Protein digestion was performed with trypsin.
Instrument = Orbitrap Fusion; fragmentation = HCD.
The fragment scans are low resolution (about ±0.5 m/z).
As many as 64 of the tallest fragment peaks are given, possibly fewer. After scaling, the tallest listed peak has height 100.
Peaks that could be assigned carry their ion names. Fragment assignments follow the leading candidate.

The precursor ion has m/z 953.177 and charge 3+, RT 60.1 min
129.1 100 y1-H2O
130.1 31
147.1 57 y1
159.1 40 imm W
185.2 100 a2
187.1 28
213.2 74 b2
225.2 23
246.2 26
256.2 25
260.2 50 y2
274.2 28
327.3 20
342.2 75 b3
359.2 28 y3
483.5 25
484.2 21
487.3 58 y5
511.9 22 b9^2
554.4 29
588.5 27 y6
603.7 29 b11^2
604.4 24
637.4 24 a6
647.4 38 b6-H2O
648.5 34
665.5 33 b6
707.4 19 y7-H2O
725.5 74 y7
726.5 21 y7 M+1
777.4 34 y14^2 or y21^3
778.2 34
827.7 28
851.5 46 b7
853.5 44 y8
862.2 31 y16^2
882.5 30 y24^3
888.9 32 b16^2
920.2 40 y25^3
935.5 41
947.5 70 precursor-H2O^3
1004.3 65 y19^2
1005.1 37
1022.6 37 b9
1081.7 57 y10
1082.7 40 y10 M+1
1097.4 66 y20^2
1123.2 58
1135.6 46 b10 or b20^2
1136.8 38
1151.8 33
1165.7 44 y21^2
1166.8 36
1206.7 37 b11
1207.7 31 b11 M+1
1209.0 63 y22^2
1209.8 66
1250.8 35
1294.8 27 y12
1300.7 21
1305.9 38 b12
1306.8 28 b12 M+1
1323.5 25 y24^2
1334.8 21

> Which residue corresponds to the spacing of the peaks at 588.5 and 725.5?
With a residue mass of 137.1, histidine (H) matches the gap of 137.0.

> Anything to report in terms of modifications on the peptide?
No, nothing to report.

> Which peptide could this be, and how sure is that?
VIEVSHWGNIAVEENVDLKHTGAVLK
How sure: very strong

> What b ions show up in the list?
b2, b3, b6, b7, b9, b11, b12 and b16.

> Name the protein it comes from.
Dolichyl-diphosphooligosaccharide--protein glycosyltransferase subunit 1 (RPN1, P04843), residues 233 to 258.